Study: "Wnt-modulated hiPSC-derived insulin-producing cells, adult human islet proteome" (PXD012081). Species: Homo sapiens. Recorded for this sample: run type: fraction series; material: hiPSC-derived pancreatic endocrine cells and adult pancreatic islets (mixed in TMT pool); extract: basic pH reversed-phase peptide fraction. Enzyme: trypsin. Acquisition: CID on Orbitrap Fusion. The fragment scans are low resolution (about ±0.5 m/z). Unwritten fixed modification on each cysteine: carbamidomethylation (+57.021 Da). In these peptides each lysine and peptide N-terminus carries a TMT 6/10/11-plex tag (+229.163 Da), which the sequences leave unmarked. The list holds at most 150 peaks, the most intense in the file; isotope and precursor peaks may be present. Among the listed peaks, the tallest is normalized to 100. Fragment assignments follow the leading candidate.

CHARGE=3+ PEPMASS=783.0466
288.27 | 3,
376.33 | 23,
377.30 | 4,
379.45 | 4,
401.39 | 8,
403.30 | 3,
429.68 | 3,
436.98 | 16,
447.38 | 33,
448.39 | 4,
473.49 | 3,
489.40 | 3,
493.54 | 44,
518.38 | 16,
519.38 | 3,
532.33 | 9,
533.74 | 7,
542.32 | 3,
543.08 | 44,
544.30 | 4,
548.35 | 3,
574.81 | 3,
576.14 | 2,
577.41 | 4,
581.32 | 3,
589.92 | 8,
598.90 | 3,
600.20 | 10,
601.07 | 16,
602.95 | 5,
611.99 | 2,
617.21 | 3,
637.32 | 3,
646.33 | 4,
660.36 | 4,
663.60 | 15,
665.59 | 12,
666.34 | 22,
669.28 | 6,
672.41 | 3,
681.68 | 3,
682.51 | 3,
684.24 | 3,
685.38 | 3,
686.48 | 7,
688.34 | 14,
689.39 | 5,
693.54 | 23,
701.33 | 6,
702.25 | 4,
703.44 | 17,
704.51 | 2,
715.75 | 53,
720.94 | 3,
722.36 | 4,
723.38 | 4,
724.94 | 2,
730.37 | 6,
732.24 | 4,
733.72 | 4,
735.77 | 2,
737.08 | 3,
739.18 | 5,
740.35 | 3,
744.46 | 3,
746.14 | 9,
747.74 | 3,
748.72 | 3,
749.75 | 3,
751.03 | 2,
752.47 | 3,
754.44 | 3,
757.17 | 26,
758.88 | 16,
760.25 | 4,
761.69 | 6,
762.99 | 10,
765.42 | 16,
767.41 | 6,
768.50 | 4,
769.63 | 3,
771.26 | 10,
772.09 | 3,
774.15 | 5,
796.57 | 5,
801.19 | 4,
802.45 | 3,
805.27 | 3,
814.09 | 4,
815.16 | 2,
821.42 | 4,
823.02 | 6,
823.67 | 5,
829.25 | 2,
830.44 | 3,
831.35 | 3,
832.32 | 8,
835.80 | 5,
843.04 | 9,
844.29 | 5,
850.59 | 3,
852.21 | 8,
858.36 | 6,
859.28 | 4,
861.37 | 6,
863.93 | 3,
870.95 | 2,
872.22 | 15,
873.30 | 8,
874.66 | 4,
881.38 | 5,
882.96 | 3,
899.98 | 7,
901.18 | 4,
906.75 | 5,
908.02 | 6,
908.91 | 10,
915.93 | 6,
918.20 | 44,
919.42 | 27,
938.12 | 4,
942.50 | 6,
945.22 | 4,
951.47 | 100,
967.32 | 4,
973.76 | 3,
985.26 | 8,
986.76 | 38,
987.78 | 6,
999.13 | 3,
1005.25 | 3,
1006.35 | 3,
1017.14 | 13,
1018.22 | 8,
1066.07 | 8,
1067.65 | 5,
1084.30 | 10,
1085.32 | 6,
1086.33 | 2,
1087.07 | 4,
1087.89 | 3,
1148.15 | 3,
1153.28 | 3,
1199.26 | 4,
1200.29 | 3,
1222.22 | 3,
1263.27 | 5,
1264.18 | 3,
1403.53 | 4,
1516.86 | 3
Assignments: y4 (532.33), y6 +GV (688.34), y8 +N[+0.9840]D (918.20), y9 +V (1017.14), b3 +DQQ (601.07), b5 +EA (801.19), b6 +A (872.22), b7 +L (985.26), b8 +V (1084.30), b9++ +D (600.20), b10++ +M (665.59), b11++ +V (715.75), b15++ (908.91), y6 iso1 (689.39), b6 iso1 (873.30), y9 iso1 (1018.22), b8 iso1 (1085.32)
Peptide: DQQEAALVDMVN[+0.9840]DGVEDLR
ID confidence: 0.40
Could also be: none of these (prob. 0.60)
Neutral mass: 2346.118 Da